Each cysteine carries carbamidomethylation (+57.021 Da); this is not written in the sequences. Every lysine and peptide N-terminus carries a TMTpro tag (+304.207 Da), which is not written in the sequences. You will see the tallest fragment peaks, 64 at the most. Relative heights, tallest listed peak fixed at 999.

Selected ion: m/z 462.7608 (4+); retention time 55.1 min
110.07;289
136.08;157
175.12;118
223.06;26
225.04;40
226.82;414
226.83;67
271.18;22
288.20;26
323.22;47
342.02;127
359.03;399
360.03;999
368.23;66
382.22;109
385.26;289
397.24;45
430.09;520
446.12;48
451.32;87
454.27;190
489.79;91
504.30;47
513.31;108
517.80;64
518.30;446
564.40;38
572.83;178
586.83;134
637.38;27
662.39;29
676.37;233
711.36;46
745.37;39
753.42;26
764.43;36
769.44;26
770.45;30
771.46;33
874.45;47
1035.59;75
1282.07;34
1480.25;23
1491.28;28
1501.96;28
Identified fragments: 175.12 is y1 | 288.20 is y2 | 385.26 is y3 | 513.31 is y4 | 676.37 is y5 | 454.27 is b5++ | 489.79 is b6++ | 1035.59 is b7 | 518.30 is b7++ | 586.83 is b8++ | 271.18 is y2-NH3 | 368.23 is y3-NH3 | 662.39 is b3-NH3 | 110.07 is imm H | 136.08 is imm Y
Top hit: RAFLDAGHYQPLR, 99%
Mods: only the fixed ones; Calculated mass: 1847.0127 Da; Bonds covered: 8 of 12; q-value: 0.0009; Precursor neutral mass: 1847.014 Da; Residues whose order the peaks leave open: R1-D5

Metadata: For digestion, trypsin was used. The data come from Orbitrap Fusion Lumos.